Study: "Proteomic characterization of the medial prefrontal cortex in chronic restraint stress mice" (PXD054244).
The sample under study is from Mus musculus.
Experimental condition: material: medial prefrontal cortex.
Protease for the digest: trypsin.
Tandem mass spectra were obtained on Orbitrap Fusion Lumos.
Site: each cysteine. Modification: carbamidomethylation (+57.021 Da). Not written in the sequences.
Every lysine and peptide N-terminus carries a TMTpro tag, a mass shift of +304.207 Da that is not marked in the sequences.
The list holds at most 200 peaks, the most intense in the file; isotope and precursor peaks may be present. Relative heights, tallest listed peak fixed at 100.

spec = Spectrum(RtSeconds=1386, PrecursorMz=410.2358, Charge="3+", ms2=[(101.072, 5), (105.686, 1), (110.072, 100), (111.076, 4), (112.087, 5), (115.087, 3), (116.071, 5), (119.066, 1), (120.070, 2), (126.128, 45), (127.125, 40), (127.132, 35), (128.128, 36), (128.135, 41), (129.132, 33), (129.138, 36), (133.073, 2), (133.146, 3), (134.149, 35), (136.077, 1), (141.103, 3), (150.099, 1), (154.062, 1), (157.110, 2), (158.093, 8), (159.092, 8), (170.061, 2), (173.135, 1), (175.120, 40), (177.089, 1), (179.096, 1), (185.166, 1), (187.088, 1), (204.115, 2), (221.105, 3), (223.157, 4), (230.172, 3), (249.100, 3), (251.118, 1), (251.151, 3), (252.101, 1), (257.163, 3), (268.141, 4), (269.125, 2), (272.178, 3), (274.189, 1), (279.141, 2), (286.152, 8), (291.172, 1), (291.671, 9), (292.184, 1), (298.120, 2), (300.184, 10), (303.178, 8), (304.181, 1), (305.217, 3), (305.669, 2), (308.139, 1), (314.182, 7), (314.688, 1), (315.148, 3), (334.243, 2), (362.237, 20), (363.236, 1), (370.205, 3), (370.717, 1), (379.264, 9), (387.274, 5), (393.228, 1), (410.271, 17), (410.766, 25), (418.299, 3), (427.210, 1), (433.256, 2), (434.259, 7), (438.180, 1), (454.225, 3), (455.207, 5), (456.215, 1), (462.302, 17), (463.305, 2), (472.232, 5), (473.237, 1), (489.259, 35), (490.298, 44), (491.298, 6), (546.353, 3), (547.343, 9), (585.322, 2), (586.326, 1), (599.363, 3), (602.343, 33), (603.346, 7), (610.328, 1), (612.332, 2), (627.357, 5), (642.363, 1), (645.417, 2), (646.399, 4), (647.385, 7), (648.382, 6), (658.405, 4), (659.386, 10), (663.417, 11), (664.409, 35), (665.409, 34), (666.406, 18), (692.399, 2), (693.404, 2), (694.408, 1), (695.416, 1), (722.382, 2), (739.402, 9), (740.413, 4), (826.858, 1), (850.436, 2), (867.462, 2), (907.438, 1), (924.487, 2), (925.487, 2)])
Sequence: GQHLWQR
Reliability: high
Runners-up: none close
Explained intensity: 69%; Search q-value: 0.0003; Protein: Metabotropic glutamate receptor 5 (Grm5, Q3UVX5); Residues: 925-931; Species: Mus musculus; Neutral mass: 1227.686 Da
Ion assignments: 110.07 (imm H) | 126.13 (reporter ion) | 490.30 (b2) | 128.14 (reporter ion) | 175.12 (y1) | 127.13 (reporter ion) | 128.13 (reporter ion) | 129.14 (reporter ion) | 127.13 (reporter ion) | 134.15 (reporter ion) | 489.26 (y3) | 602.34 (y4) | 129.13 (reporter ion) | 362.24 (b1) | 462.30 (a2) | 739.40 (y5) | 158.09 (y1-NH3) | 159.09 (imm W) | 286.15 (y2-NH3) | 303.18 (y2) | 603.35 (y4 isotope) | 314.18 (b3 2+) | 491.30 (b2 isotope) | 627.36 (b3) | 472.23 (y3-NH3) | 101.07 (imm Q) | 112.09 (imm R-NH3) | 223.16 (HL-CO internal) | 111.08 (imm H isotope) | 251.15 (HL internal) | 305.22 (cleaved tag) | 133.15 (reporter ion) | 315.15 (WQ internal) | 370.21 (y5 2+) | 599.36 (a3) | 463.31 (a2 isotope) | 585.32 (y4-NH3) | 334.24 (a1) | 867.46 (y6) | 305.67 (b3-NH3 2+) | 722.38 (y5-NH3) | 850.44 (y6-NH3) | 157.11 (y1-H2O) | 473.24 (y3-NH3 isotope) | 610.33 (b3-NH3) | 304.18 (y2 isotope) | 586.33 (y4-NH3 isotope)